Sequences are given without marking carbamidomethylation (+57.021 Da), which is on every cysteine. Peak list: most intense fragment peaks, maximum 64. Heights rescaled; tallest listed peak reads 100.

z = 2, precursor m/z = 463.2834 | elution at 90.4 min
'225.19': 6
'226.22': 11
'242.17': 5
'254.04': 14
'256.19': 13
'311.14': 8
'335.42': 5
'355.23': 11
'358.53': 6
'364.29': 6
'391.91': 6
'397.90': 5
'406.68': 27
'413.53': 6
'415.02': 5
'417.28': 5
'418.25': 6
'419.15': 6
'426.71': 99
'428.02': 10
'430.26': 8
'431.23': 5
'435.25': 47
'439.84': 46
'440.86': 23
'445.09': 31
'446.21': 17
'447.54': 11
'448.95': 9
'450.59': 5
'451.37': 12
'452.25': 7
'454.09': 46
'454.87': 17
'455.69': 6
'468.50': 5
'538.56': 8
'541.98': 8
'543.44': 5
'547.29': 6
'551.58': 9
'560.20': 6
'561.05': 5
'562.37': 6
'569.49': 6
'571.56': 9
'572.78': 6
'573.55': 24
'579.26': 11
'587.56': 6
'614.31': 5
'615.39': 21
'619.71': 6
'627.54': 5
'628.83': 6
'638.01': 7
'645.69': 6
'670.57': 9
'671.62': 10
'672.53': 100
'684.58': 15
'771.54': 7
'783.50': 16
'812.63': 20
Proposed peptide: IAAMLATVK[Label:13C(6)15N(2)] (80%)
Fragment matches:
b_7 672.53
precursor-H2O^2 454.09
y_8 812.63
y_2 254.04
b_3 256.19
y_3 355.23
y_6 670.57
b_6 571.56
b_8 771.54

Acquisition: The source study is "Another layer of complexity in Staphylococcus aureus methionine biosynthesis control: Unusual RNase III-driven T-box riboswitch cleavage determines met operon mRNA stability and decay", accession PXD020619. Taxon: Staphylococcus aureus subsp. aureus str. Newman. Protein cleavage by trypsin. Fragmentation type: CID. The fragment scans are low resolution (about ±0.5 m/z).